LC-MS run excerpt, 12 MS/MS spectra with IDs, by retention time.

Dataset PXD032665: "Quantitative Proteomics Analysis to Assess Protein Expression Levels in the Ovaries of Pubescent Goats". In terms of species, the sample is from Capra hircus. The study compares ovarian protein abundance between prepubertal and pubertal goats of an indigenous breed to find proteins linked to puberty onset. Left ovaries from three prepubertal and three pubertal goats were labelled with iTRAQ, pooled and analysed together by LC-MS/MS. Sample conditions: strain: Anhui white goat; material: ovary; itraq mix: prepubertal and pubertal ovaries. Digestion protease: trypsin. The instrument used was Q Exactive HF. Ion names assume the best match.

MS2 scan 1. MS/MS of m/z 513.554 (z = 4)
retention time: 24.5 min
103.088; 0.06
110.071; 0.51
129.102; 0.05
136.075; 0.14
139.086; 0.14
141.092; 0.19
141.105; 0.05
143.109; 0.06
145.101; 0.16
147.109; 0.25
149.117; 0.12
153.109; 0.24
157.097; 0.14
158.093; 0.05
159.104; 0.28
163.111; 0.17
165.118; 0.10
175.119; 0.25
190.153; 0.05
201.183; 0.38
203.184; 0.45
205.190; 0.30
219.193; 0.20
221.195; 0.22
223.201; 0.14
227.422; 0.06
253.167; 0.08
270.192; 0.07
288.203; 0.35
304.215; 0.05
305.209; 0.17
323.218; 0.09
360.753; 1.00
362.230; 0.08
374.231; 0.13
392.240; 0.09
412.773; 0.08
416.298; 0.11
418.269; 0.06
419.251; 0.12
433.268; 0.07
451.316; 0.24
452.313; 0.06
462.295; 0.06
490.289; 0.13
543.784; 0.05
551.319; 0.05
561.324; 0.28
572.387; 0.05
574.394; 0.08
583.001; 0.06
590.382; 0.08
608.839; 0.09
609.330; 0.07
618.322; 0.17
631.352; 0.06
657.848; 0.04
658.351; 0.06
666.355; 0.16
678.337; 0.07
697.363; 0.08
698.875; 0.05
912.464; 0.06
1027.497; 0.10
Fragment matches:
imm Y 136.075
y2++ 304.215
whole tag 305.209
y3++ 360.753
b1 392.240
b2++ 412.773
y4++ 418.269
y1 451.316
b4++ 551.319
y2-NH3 590.382
b5++ 608.839
b6-NH3++ 657.848
b6-NH3++ isotope 658.351
b6++ 666.355
Peptide: (itraq8)-SK(itraq8)YNDDIRK(itraq8)
Probability: 99%
Lower-ranked matches: none found
Theoretical neutral mass: 2050.1939 Da | Cleavages seen: 7 of 8 | Neutral mass: 2050.187 Da | Stretches of unproven order: Y3-N4

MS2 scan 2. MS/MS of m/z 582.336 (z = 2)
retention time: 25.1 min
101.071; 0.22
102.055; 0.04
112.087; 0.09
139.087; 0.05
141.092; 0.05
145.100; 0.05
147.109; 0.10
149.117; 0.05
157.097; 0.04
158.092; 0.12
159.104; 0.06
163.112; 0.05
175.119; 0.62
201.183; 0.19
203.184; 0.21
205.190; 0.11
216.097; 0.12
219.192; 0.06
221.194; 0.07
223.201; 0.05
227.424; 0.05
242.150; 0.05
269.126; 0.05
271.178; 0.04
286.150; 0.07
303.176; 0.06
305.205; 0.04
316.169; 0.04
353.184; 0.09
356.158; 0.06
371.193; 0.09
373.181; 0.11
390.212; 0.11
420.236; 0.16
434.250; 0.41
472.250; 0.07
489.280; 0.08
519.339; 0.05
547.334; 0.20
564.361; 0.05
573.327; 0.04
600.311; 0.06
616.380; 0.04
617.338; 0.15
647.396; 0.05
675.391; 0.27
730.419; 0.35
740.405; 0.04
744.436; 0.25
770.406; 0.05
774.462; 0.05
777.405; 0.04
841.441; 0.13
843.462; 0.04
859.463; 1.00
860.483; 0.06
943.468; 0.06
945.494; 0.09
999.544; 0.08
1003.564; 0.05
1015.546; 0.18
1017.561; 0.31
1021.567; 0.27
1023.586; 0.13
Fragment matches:
imm Q 101.071
imm E 102.055
imm R-NH3 112.087
y1-NH3 158.092
y1 175.119
y2-NH3 286.150
y2 303.176
y3-NH3 373.181
y3 390.212
b1 434.250
y4-NH3 472.250
y4 489.280
a2 519.339
b2 547.334
precursor-H2O++ 573.327
y5-NH3 600.311
y5 617.338
a3 647.396
b3 675.391
y6 730.419
b4 774.462
Peptide: (itraq8)-ELQVSQR
Probability: 99%
Lower-ranked matches: none found
Theoretical neutral mass: 1162.6613 Da | Cleavages seen: 6 of 6 | Neutral mass: 1162.657 Da | Stretches of unproven order: none

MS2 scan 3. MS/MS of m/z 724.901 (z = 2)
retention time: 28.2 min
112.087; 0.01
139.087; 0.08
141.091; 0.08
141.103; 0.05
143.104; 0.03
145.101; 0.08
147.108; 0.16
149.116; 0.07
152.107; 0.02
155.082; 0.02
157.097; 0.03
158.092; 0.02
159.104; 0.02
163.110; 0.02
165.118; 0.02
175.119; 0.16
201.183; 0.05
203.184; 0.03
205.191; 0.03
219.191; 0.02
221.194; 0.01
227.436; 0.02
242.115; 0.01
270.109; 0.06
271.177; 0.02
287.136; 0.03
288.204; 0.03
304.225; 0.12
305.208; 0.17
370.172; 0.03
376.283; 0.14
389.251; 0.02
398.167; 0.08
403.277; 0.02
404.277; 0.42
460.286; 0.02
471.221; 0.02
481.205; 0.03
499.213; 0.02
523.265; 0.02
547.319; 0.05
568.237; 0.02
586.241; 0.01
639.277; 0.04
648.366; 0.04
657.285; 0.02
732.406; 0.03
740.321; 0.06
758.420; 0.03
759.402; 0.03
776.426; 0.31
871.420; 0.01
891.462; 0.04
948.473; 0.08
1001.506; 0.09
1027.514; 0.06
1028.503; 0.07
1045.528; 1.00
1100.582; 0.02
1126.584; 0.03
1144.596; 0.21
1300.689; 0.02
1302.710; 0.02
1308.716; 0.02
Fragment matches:
imm R-NH3 112.087
int. PG 155.082
y1-NH3 158.092
y1 175.119
int. PGD 270.109
y2-NH3 271.177
y2 288.204
a1 376.283
y3 389.251
int. PGDQ 398.167
b1 404.277
y4 460.286
int. PGDQT 499.213
y10++ 523.265
y5 547.319
y6 648.366
y7-H2O 758.420
y7-NH3 759.402
y7 776.426
y8 891.462
y9 948.473
y10-H2O 1027.514
y10-NH3 1028.503
y10 1045.528
Peptide: (itraq8)-VPGDQTSATIR
Probability: 99%
Lower-ranked matches: none found
Theoretical neutral mass: 1447.7938 Da | Cleavages seen: 10 of 10 | Neutral mass: 1447.787 Da | Stretches of unproven order: none

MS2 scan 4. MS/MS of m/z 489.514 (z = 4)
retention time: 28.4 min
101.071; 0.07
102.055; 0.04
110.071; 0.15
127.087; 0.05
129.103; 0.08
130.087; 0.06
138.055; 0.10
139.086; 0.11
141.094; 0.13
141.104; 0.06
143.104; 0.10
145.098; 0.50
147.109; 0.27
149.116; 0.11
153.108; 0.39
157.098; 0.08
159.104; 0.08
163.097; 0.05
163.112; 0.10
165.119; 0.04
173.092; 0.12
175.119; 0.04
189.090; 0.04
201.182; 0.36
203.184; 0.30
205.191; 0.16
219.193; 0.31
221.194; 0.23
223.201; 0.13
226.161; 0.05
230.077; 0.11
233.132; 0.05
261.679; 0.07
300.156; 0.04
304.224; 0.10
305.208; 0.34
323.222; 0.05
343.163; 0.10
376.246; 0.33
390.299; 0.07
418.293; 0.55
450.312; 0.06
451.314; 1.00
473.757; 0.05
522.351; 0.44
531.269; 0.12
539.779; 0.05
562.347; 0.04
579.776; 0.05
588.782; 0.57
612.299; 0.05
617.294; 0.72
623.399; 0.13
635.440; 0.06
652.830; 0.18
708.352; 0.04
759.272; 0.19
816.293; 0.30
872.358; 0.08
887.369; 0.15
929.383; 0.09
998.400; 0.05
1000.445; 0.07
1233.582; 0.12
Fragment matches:
y1++ 226.161
y2++ 261.679
whole tag 305.208
a1 390.299
b1 418.293
y1 451.314
b5++ 473.757
y2 522.351
b6++ 531.269
b7-H2O++ 579.776
b7++ 588.782
b8++ 617.294
y3 623.399
b10-H2O++ 708.352
int. PC(cam)RDDD 759.272
b8 1233.582
Peptide: (itraq8)-LPC(cam)RDDDGVTAK(itraq8)
Probability: 99%
Lower-ranked matches: none found
Theoretical neutral mass: 1954.0403 Da | Cleavages seen: 8 of 11 | Neutral mass: 1954.027 Da | Stretches of unproven order: P2-D5

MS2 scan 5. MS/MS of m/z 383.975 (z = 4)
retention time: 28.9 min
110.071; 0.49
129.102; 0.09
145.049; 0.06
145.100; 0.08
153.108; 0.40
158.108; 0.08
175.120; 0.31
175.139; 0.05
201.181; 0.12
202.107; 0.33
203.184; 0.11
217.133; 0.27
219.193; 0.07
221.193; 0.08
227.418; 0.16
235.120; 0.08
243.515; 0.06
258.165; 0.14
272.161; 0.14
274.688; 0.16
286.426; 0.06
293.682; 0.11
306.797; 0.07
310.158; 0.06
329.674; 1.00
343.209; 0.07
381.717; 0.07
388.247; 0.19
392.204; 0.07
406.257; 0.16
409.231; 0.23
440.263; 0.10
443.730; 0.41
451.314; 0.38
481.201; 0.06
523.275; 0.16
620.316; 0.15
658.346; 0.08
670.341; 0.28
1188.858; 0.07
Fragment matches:
imm H 110.071
b2++ 272.161
y2++ 274.688
b3++ 329.674
b1 406.257
b5++ 443.730
y1 451.314
int. HDLD 481.201
b3 658.346
Peptide: (itraq8)-THDLDVPK(itraq8)
Probability: 99%
Lower-ranked matches: none found
Theoretical neutral mass: 1531.8820 Da | Cleavages seen: 6 of 7 | Neutral mass: 1531.871 Da | Stretches of unproven order: L4-D5

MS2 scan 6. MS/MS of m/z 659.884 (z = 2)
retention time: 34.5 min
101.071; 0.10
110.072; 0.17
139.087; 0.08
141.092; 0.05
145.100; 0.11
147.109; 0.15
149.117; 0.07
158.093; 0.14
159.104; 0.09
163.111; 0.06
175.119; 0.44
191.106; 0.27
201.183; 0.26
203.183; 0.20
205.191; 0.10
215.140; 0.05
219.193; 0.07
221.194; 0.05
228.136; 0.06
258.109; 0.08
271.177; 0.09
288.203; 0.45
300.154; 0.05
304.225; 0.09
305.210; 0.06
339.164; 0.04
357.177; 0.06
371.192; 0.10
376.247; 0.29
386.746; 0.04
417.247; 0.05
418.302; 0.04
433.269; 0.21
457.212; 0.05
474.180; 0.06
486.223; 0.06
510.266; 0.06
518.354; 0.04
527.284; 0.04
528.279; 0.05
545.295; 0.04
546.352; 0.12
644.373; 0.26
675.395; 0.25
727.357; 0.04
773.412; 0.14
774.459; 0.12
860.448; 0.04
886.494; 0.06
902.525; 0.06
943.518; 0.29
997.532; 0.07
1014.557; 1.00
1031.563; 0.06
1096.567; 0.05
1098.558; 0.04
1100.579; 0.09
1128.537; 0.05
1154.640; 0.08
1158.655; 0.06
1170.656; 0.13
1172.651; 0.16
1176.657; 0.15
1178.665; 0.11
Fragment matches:
imm Q 101.071
y1-NH3 158.093
y1 175.119
int. VQ 228.136
int. QE 258.109
y2-NH3 271.177
y2 288.203
int. GIE 300.154
whole tag 305.210
int. EVQ-H2O 339.164
int. EVQ 357.177
int. QEI 371.192
b1 376.247
y3 417.247
b2 433.269
a3 518.354
y4-H2O 527.284
y4-NH3 528.279
y4 545.295
b3 546.352
y5 644.373
b4 675.395
y6 773.412
b5 774.459
y7 886.494
b6 902.525
y8 943.518
b7-NH3 1014.557
b7 1031.563
Peptide: (itraq8)-AGIEVQEIR
Probability: 99%
Lower-ranked matches: none found
Theoretical neutral mass: 1317.7559 Da | Cleavages seen: 8 of 8 | Neutral mass: 1317.753 Da | Stretches of unproven order: none

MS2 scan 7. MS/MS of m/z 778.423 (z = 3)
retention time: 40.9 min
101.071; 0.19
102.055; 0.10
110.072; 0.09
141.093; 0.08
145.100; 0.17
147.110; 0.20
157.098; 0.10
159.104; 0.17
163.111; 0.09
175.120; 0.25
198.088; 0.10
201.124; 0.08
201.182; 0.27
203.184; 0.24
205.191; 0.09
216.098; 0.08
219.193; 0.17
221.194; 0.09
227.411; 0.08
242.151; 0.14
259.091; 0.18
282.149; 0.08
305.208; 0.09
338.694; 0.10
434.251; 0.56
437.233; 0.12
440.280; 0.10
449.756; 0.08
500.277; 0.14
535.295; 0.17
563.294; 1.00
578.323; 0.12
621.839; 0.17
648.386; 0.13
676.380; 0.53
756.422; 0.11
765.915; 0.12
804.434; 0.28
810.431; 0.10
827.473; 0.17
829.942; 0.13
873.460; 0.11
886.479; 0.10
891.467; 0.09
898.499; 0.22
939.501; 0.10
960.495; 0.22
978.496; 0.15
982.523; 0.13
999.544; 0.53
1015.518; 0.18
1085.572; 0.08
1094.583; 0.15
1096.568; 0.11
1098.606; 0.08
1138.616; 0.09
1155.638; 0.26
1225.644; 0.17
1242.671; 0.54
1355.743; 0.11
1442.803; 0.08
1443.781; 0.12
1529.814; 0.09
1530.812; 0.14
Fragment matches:
imm E 102.055
whole tag 305.208
b1 434.251
y7++ 621.839
b5 804.434
b6-H2O 873.460
b6 891.467
b7-H2O 960.495
b7 978.496
y7-NH3 1225.644
y7 1242.671
y8 1355.743
y10 1529.814
y10 isotope 1530.812
Peptide: (itraq8)-EVSPSSSLEEIFSWK(itraq8)
Probability: 90%
Lower-ranked matches: none found
Theoretical neutral mass: 2332.2412 Da | Cleavages seen: 5 of 14 | Neutral mass: 2332.247 Da | Stretches of unproven order: V2-S5, E9-K15

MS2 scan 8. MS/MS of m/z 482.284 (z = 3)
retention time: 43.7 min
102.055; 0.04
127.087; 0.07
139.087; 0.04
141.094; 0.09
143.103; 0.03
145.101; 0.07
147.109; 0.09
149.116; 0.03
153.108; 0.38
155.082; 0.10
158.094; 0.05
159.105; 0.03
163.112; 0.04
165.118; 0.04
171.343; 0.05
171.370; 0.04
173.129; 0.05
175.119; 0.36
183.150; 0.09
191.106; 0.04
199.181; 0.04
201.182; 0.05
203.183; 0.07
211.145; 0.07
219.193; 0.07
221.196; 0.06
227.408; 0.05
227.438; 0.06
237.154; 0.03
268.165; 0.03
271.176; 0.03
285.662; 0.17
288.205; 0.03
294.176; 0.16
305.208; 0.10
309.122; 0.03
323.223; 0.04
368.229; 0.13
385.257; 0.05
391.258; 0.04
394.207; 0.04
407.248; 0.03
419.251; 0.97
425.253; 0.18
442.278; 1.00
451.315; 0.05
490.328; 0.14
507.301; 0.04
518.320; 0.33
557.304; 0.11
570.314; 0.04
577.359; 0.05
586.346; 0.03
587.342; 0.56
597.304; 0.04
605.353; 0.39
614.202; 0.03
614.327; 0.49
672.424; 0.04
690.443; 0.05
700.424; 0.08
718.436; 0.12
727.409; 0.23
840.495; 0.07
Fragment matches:
int. GP-CO 127.087
int. GP 155.082
y1-NH3 158.094
y1 175.119
int. PL-CO 183.150
int. PL 211.145
int. GPL 268.165
y2-NH3 271.176
y2 288.205
y3-NH3 368.229
y3 385.257
a1 391.258
b1 419.251
y4-NH3 425.253
y4 442.278
a2 490.328
b2 518.320
y5 557.304
a3 577.359
b3-H2O 587.342
y6-NH3 597.304
b3 605.353
y6 614.327
a4 690.443
b4-H2O 700.424
b4 718.436
y7 727.409
y8 840.495
Peptide: (itraq8)-NVSLLGDGPLR
Probability: 99%
Lower-ranked matches: none found
Theoretical neutral mass: 1443.8352 Da | Cleavages seen: 10 of 10 | Neutral mass: 1443.830 Da | Stretches of unproven order: none

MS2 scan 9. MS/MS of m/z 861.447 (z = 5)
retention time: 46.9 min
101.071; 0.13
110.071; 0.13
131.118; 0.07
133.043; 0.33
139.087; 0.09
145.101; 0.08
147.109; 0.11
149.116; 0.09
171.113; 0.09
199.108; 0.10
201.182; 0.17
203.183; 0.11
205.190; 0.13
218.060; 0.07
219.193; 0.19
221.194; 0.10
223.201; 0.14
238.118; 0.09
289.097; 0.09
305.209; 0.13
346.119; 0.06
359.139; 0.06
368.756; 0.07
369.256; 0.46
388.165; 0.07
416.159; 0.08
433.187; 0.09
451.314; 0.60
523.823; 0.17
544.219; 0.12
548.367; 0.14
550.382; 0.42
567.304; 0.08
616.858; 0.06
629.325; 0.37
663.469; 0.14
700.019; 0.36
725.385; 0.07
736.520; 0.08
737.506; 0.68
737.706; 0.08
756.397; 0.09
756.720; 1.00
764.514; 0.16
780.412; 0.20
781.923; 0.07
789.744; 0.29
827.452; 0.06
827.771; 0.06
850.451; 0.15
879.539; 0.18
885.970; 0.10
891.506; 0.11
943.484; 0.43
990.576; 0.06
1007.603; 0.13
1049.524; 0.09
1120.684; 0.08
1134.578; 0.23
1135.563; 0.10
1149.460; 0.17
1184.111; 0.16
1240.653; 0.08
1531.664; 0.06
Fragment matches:
imm Q 101.071
imm H 110.071
imm C(cam) 133.043
int. LG 171.113
int. PT 199.108
int. GC(cam) 218.060
int. C(cam)Q 289.097
whole tag 305.209
int. GC(cam)Q 346.119
int. C(cam)PT 359.139
b1++ 369.256
int. C(cam)PTG 416.159
y1 451.314
b4++ 523.823
int. PTGC(cam)Q 544.219
y2 550.382
b10+++ 567.304
b6++ 616.858
b12+++ 629.325
y3 663.469
b14+++ 700.019
b8++ 725.385
b1 737.506
b15+++ 737.706
b16+++ 756.720
y4 764.514
b9++ 781.923
b17+++ 789.744
b10++ 850.451
y5 879.539
b11++ 885.970
b12++ 943.484
y6-NH3 990.576
y6 1007.603
b14++ 1049.524
y7 1120.684
b16++ 1134.578
b17++ 1184.111
b18++ 1240.653
Peptide: (itraq8)-K(itraq8)PPDADGC(cam)LHADPDLGVLC(cam)PTGC(cam)QLQDTLVK(itraq8)
Probability: 99%
Lower-ranked matches: none found
Theoretical neutral mass: 4302.2215 Da | Cleavages seen: 20 of 30 | Neutral mass: 4302.199 Da | Stretches of unproven order: P2-D4, A5-D6, G7-C8, P13-D14, C19-Q24

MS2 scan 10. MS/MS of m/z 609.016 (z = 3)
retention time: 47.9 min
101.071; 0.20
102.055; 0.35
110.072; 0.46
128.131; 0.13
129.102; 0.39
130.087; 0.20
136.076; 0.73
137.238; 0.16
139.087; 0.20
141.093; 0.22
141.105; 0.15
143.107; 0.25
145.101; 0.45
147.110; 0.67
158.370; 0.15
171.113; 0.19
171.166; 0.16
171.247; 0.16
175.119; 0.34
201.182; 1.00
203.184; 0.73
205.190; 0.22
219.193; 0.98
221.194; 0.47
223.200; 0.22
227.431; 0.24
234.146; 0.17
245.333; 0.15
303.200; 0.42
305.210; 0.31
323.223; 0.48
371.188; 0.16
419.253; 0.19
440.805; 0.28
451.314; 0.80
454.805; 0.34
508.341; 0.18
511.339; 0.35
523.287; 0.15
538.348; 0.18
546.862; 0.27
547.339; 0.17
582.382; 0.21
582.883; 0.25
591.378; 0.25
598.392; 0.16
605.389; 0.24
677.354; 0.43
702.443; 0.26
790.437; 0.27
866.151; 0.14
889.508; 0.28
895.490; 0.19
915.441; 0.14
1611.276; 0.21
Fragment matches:
imm E 102.055
imm Y 136.076
y3++ 303.200
whole tag 305.210
y1 451.314
y2 508.341
y3 605.389
b3 677.354
y4 702.443
b4 790.437
b5 889.508
Peptide: (itraq8)-WEGLVYAPPGK(itraq8)
Probability: 99%
Lower-ranked matches: none found
Theoretical neutral mass: 1824.0395 Da | Cleavages seen: 7 of 10 | Neutral mass: 1824.026 Da | Stretches of unproven order: W1-G3, Y6-A7

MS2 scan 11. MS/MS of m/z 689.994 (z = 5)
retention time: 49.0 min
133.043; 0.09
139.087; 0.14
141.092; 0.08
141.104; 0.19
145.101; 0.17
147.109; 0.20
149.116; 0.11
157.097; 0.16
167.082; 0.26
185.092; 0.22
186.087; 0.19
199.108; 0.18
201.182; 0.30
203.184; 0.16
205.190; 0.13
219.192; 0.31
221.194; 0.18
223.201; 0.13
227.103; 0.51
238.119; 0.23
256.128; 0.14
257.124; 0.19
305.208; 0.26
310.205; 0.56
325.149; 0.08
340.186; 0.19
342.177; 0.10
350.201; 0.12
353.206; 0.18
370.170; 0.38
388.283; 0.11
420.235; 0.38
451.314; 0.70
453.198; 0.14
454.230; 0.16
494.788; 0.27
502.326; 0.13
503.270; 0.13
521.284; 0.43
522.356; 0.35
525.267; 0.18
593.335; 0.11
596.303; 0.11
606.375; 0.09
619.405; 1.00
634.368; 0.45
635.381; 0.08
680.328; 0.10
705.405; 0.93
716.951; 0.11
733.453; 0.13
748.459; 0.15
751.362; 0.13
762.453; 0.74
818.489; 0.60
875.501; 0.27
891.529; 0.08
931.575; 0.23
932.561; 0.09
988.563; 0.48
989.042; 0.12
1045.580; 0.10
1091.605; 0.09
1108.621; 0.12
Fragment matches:
imm C(cam) 133.043
int. PS-CO 157.097
int. PS-H2O 167.082
int. PS 185.092
int. NA 186.087
int. PE-CO 199.108
int. PE 227.103
int. PSA-H2O 238.119
int. PSA 256.128
int. NAA 257.124
whole tag 305.208
y3++ 310.205
int. PEL 340.186
int. PSAN 370.170
b1 420.235
y1 451.314
int. PEPE 453.198
int. PELN 454.230
y7++ 494.788
b2-H2O 503.270
b2 521.284
y2 522.356
int. PELNA 525.267
int. C(cam)K(itraq8) 593.335
int. PELNAA 596.303
a3 606.375
y3 619.405
b3 634.368
b4 705.405
y4 733.453
b8++ 762.453
b5 818.489
b10++ 875.501
b6 931.575
y7 988.563
b7 1091.605
Peptide: (itraq8)-DTIALLC(cam)K(itraq8)PEPELNAAIPSANPAK(itraq8)
Probability: 99%
Lower-ranked matches: none found
Theoretical neutral mass: 3444.9419 Da | Cleavages seen: 14 of 23 | Neutral mass: 3444.934 Da | Stretches of unproven order: P9-E10, P11-I17, P18-A20

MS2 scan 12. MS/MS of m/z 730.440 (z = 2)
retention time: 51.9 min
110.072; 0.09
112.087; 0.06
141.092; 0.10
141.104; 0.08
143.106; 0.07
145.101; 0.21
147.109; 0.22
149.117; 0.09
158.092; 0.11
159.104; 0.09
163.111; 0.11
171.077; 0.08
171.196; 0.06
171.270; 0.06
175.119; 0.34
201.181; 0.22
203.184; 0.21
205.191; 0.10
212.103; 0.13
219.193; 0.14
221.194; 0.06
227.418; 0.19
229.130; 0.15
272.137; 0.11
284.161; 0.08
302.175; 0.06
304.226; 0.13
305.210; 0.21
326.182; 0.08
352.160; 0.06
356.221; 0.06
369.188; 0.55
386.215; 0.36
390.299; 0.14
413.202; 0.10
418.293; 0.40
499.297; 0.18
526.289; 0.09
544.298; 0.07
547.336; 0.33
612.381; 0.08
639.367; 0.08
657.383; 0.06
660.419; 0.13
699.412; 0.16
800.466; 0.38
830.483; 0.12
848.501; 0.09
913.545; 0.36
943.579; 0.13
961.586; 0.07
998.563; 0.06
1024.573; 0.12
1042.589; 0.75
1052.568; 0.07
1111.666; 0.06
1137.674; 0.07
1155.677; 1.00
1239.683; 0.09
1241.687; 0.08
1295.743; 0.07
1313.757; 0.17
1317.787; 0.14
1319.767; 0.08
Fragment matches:
imm R-NH3 112.087
y1-NH3 158.092
y1 175.119
int. PN 212.103
y2-NH3 272.137
whole tag 305.210
y3-NH3 369.188
y3 386.215
a1 390.299
b1 418.293
y4 499.297
b2 547.336
y5 612.381
b3 660.419
y6 699.412
y7 800.466
b5-H2O 830.483
b5 848.501
y8 913.545
b6-H2O 943.579
b6 961.586
y9-H2O 1024.573
y9 1042.589
Peptide: (itraq8)-IEITSLLPNR
Probability: 99%
Lower-ranked matches: none found
Theoretical neutral mass: 1458.8713 Da | Cleavages seen: 8 of 9 | Neutral mass: 1458.865 Da | Stretches of unproven order: P8-N9